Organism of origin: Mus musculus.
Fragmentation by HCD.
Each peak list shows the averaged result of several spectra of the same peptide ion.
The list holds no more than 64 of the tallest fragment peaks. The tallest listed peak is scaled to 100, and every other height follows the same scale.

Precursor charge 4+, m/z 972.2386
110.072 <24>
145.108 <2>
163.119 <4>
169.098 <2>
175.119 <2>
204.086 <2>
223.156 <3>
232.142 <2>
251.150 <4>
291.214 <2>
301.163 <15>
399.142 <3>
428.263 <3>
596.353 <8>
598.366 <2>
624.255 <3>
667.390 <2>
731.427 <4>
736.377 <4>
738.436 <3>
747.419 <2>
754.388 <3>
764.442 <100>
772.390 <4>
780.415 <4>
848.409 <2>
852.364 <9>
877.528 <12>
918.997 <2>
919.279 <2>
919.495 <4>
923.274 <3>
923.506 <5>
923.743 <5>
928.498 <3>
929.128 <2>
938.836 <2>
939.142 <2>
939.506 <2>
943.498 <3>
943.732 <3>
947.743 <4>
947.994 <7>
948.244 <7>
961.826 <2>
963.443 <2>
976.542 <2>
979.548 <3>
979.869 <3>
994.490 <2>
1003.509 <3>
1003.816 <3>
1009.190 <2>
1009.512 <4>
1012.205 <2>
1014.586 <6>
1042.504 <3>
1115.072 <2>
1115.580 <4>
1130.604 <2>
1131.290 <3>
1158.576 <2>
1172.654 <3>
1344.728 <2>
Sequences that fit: {"[iTRAQ4plex]-SS[Phospho]PQLDPLRK[iTRAQ4plex]S[Phospho]PTMEQAVQTASAHLPAPAPVGR": "leaning", "[iTRAQ4plex]-S[Phospho]SPQLDPLRK[iTRAQ4plex]S[Phospho]PTMEQAVQTASAHLPAPAPVGR": "doubtful"}
Protein: Protein LSM14 homolog A (Lsm14a, Q8K2F8)
Ion assignments (top candidate):
- 110.072: H immonium
- 145.108: whole tag
- 169.098: PA internal
- 175.119: y1
- 223.156: HL-CO internal
- 232.142: b1
- 251.150: HL internal
- 301.163: b2-H3PO4
- 399.142: b2
- 428.263: y4
- 596.353: y6
- 624.255: b4
- 667.390: y7
- 747.419: y8-NH3
- 754.388: b6-H3PO4
- 764.442: y8
- 780.415: b11-H3PO4++
- 852.364: b6
- 877.528: y9
- 947.743: precursor-H3PO4++++
- 947.994: precursor-H3PO4++++ isotope
- 948.244: precursor-H3PO4++++ 2nd isotope
- 1003.816: b24+++
- 1009.512: b15-H3PO4++
- 1012.205: y27+++
- 1014.586: y10
- 1115.072: y22++
- 1115.580: y22++ isotope
- 1172.654: y12
- 1344.728: y14